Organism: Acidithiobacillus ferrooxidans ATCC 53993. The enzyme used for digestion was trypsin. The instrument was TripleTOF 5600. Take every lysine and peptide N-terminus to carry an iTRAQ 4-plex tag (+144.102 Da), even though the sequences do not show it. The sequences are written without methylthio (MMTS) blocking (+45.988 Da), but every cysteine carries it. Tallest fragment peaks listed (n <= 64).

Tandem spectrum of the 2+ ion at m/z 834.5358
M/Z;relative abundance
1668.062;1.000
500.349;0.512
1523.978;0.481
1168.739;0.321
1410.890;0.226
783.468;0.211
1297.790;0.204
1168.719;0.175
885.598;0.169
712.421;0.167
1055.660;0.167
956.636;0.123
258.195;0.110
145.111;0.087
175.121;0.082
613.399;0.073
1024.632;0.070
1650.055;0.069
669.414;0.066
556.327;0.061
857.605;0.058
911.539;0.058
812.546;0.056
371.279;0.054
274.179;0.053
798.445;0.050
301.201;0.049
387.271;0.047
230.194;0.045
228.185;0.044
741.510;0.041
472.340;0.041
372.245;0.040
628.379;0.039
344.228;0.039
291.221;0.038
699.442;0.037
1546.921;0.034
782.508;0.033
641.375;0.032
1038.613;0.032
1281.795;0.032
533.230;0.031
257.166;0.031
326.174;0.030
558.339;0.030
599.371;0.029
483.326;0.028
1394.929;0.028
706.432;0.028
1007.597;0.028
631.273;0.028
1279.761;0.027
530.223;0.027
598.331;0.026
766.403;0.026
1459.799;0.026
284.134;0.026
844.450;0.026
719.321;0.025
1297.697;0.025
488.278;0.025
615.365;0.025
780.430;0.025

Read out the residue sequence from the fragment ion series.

The precursor sits at m/z 834.5358 with charge 2+, so the neutral mass is 1667.057 Da.

Take water plus a proton (19.018) as the start and read the y series from the C-terminus:
y1 175.121: +156.103 = R
y3 387.271: +212.150 = tentatively L/I + V, order unknown
y4 500.349: +113.078 = L/I
y6 712.421: +212.072 = tentatively D + P, order unknown
y7 783.468: +71.047 = A
y8 1055.660: +272.192 = K(+144.10)
y9 1168.739: +113.079 = L/I
y10 1297.790: +129.051 = E
y11 1410.890: +113.100 = L/I
Gap between the last y ion and the whole peptide (MH+): 257.17 = L/I with the terminal +144.10

b ladder as read from the N-terminus, with a proton (1.007) as the base:
b1 258.195: +257.188 = L/I with the terminal +144.10
b2 371.279: +113.084 = L/I
b4 613.399: +242.120 = tentatively E + L/I, or N + Q, order unknown
b5 885.598: +272.199 = K(+144.10)
b6 956.636: +71.038 = A
b8 1168.719: +212.083 = tentatively D + P, order unknown
b9 1281.795: +113.076 = L/I
From the final b ion to the whole peptide (MH+ minus water): 368.26 = a gap, not read here

Sequence with mass gaps: LLELKA<gap 212.083>L<gap 212.150>R. Leu and Ile weigh the same, so both are written L.

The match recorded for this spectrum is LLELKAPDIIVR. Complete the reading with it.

The gap of 212.083 is PD, calculated 212.080.
The gap of 212.150 is IV, calculated 212.152.
Whole peptide: calculated 1667.059 Da, measured 1667.057.

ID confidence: near certain, 99%
Peak labels: 175.12 [y1], 258.20 [b1], 371.28 [b2], 387.27 [y3], 483.33 [y4-NH3], 500.35 [y4], 613.40 [b4], 712.42 [y6], 783.47 [y7], 857.61 [a5], 885.60 [b5], 956.64 [b6], 1055.66 [y8], 1168.72 [b8], 1168.74 [y9], 1279.76 [y10-H2O], 1281.80 [b9], 1297.79 [y10], 1410.89 [y11], 1668.06 [precursor]